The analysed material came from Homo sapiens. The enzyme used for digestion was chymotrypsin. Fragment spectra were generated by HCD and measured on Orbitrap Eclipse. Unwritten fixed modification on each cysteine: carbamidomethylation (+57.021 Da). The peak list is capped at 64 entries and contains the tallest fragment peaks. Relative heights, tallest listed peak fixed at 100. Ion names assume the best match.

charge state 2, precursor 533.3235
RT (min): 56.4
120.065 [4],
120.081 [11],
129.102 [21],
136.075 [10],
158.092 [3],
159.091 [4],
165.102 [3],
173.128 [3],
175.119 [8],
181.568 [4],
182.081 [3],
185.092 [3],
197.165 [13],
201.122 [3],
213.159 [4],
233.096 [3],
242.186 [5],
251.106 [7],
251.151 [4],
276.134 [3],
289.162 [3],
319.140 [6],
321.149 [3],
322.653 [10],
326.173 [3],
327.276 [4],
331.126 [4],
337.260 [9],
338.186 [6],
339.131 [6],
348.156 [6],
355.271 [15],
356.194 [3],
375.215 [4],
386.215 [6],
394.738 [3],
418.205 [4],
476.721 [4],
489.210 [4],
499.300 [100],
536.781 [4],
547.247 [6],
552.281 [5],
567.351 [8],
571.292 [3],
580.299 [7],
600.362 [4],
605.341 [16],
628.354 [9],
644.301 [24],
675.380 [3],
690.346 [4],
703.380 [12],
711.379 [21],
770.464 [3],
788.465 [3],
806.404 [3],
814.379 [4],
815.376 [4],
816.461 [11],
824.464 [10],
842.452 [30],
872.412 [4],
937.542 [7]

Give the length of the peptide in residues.
Length: 9 residues.

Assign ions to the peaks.
242.186 → b2
326.173 → int(IPD)
327.276 → a3
337.260 → b3-H2O
355.271 → b3
356.194 → y6++
499.300 → y4
567.351 → b5
711.379 → y6
824.464 → y7
937.542 → y8

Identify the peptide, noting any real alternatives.
1. KLIPDPRNL	99%